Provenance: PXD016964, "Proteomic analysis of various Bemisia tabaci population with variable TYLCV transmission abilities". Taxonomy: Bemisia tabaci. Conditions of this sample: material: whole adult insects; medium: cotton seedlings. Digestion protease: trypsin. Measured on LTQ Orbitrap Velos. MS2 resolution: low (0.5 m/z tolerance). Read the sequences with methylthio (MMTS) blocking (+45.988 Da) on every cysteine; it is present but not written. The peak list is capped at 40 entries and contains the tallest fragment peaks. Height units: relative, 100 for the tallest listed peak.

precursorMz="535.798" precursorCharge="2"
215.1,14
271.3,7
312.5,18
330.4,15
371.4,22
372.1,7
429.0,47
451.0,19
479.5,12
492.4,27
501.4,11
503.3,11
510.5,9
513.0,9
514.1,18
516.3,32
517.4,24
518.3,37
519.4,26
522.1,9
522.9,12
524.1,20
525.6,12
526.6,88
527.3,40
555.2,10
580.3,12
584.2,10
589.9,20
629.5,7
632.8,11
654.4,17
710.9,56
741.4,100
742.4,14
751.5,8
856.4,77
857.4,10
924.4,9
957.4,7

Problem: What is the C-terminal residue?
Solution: K (lysine).

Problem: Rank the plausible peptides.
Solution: LTDPQGAQLK - 99%

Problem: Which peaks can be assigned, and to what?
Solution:
741.4	y(7)
526.6	precursor-H2O²⁺
856.4	y(8)
429.0	y(8)²⁺
516.3	y(5)
371.4	y(7)²⁺
742.4	y(7) M+1
215.1	b(2)
479.5	y(9)²⁺
857.4	y(8) M+1
555.2	b(5)
924.4	b(9)
957.4	y(9)

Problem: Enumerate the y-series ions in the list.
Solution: y5, y7, y8 and y9.

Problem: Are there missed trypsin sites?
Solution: No.

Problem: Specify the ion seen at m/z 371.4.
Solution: The ion y(7)²⁺ gives the peak at m/z 371.4; it corresponds to the last 7 residues (PQGAQLK), charge 2+.

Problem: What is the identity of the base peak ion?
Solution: The ion at m/z 741.4 is y(7), corresponding to the last 7 residues (PQGAQLK), charge 1+.